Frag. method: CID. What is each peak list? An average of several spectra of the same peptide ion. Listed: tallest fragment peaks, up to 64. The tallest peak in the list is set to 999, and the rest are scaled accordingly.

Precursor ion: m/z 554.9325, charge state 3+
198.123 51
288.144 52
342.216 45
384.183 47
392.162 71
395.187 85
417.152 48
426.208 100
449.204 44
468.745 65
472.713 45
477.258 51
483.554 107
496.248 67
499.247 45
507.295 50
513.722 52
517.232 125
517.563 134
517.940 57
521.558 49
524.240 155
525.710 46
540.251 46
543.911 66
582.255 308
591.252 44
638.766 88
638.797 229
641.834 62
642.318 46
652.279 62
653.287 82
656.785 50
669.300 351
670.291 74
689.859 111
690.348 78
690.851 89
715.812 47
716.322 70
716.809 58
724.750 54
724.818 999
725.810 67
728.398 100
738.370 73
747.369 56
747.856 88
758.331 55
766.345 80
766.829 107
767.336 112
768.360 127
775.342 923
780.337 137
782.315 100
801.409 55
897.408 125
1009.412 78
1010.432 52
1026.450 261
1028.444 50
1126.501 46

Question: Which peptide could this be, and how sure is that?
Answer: LTGDIHEEVENHNR [high]

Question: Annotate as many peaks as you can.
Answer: 426.208 y3, 449.204 y7^2, 483.554 y12^3, 513.722 y8^2, 517.232 y13^3, 517.563 y13^3 iso1, 540.251 y4, 582.255 y9^2, 638.797 y10^2, 652.279 y5-17, 669.300 y5, 715.812 y12-18^2, 716.322 y12-17^2, 724.818 y12^2, 738.370 a7, 766.345 b7, 766.829 y13-17^2, 767.336 y13-17^2 iso1, 768.360 y6, 775.342 y13^2, 897.408 y7, 1009.412 y8-17, 1010.432 y8-17 iso1, 1026.450 y8